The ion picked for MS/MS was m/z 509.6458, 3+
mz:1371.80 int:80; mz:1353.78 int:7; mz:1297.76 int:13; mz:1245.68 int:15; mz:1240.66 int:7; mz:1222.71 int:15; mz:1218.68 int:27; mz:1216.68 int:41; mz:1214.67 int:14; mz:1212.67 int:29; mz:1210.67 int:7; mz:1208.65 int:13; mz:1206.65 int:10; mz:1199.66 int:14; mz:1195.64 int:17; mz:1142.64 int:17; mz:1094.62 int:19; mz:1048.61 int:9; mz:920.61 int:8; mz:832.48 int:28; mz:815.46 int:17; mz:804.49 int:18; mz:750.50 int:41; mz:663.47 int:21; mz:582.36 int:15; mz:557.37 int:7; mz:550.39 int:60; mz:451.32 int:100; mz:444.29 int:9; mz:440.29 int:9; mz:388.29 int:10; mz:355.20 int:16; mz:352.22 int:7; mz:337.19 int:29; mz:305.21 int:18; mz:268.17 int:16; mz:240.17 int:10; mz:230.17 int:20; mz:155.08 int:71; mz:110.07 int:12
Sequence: (+304.21)-RLEEIMK(+304.21), low, 50%; else (+304.21)-RLEELMK(+304.21), low, 50%
Mass alone cannot separate the I and L versions.
Observed mass: 1525.916 Da
Marked peaks, assuming the first: [(451.32, "y1"), (582.36, "y2"), (352.22, "b3 2+"), (832.48, "b4"), (1048.61, "y6-H2O"), (557.37, "b2-NH3"), (815.46, "b4-NH3"), (804.49, "a4"), (305.21, "intact tag")]

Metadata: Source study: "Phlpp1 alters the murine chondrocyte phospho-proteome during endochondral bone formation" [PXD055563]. The sample was prepared from Mus musculus. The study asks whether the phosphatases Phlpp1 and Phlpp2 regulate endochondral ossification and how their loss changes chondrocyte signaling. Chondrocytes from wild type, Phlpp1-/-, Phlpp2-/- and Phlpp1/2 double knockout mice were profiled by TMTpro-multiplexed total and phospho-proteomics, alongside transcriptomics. Conditions of this sample: material: chondrocytes; extract: total protein (unenriched); fraction: 09. Protease: trypsin. Recorded on Orbitrap Fusion Lumos.